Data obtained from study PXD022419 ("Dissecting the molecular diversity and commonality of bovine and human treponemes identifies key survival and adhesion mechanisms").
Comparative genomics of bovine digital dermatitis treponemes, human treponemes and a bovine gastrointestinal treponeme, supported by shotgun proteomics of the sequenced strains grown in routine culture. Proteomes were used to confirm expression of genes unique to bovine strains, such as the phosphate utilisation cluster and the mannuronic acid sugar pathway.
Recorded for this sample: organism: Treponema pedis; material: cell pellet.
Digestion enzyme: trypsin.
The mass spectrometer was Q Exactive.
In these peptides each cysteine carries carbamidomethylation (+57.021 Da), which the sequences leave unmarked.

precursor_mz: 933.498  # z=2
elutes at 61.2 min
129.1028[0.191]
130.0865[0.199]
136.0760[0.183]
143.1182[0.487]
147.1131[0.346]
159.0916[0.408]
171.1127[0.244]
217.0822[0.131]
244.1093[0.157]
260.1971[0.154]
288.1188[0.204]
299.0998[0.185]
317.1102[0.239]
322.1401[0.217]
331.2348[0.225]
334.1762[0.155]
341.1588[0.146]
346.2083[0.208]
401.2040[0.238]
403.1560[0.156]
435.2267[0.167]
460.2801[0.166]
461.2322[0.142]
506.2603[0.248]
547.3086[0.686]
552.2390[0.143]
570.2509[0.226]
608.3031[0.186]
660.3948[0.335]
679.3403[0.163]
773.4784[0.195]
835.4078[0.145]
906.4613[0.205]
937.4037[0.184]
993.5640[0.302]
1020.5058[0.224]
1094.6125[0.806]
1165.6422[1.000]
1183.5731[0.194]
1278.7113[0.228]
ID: GLGGSDTLATGYIISEAIK, probability 99%
Elemental formula: C82H136N20O29
Monoisotopic mass: 1864.9782 Da
Cleavages seen: 11 of 18
Protein: Electron transfer flavoproteinalpha/beta-subunit (TPE_1252, S5ZMC3)
Position in protein: 88-106
Precursor neutral mass: 1864.981 Da
Order taken from the database: G1-L2, G3-L8, G11-Y12
What each peak is: 129.1028 (y1-H2O) | 130.0865 (y1-NH3) | 136.0760 (imm(Y)) | 143.1182 (a2) | 147.1131 (y1) | 171.1127 (b2) | 217.0822 (internal-DT) | 260.1971 (y2) | 288.1188 (internal-SEA) | 317.1102 (internal-GGSD) | 322.1401 (internal-TGY) | 331.2348 (y3) | 334.1762 (internal-GYI) | 401.2040 (internal-DTLA) | 435.2267 (internal-TGYI) | 460.2801 (y4) | 547.3086 (y5) | 570.2509 (b7-H2O) | 660.3948 (y6) | 773.4784 (y7) | 993.5640 (y9) | 1094.6125 (y10) | 1165.6422 (y11)
Likely interfering peptide: WGTPGWYNNLAFDGAAK (2+), giving 244.1093 (b2) | 346.2083 (y4) | 608.3031 (y6) | 679.3403 (y7) | 1183.5731 (y11)